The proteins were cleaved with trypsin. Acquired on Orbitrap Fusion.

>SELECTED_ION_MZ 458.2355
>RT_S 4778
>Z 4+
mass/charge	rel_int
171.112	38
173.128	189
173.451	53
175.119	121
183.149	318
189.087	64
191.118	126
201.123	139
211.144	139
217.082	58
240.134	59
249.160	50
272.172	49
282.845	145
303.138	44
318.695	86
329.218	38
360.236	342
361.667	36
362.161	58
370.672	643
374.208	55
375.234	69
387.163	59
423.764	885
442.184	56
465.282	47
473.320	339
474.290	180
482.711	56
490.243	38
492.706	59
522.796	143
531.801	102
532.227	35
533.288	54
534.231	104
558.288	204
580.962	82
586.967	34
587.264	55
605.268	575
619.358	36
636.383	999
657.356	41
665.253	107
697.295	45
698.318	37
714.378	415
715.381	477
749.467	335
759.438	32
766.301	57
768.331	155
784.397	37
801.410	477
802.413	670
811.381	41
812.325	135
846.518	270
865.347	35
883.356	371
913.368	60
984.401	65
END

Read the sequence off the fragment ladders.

Precursor m/z 458.2355 at 4+ works out to 1828.913 Da neutral mass.

y-ion series, C-terminus onward, starting at 19.018 (water plus a proton):
y1 175.119: +156.101 = R
y3 360.236: +185.117 = a gap (could be G + K, in either order)
y4 473.320: +113.084 = L/I
y5 636.383: +163.063 = Y
y6 749.467: +113.084 = L/I
y7 846.518: +97.051 = P
Last y ion to MH+: 983.40 = a gap (residues unknown)

From the N-terminus, the b series, with one proton (1.007) as its origin:
b? 490.243: +489.236 = a gap (residues unknown)
b? 605.268: +115.025 = D
b? 768.331: +163.063 = Y
b? 883.356: +115.025 = D
b? 984.401: +101.045 = T

These steps get as far as <489.236>DYDTPLYL<185.117>R, leaving the gaps open. Each L may be isoleucine.

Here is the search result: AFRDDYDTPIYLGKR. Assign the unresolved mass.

AFRD weighs 489.234, for the gap of 489.236.
GK weighs 185.116, for the gap of 185.117.
The peptide's calculated mass is 1828.911 Da.

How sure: almost certain, 99%
Peak labels: 171.112 int(LG), 175.119 y1, 183.149 int(PI-28), 189.087 int(DT-28), 191.118 a2, 211.144 int(PI), 217.082 int(DT), 282.845 y7^3, 303.138 b5^2, 318.695 y5^2, 360.236 y3, 374.208 int(PIY), 375.234 y6^2, 387.163 int(RDD), 423.764 y7^2, 442.184 b7^2, 465.282 y8-18^2, 473.320 y4, 474.290 y8^2, 490.243 b4, 492.706 b8^2, 522.796 y9-18^2, 531.801 y9^2, 532.227 b9-18^2, 534.231 int(FRDD), 586.967 y14^3, 605.268 b5, 619.358 y5-17, 636.383 y5, 749.467 y6, 768.331 b6, 846.518 y7, 865.347 b7-18, 883.356 b7, 984.401 b8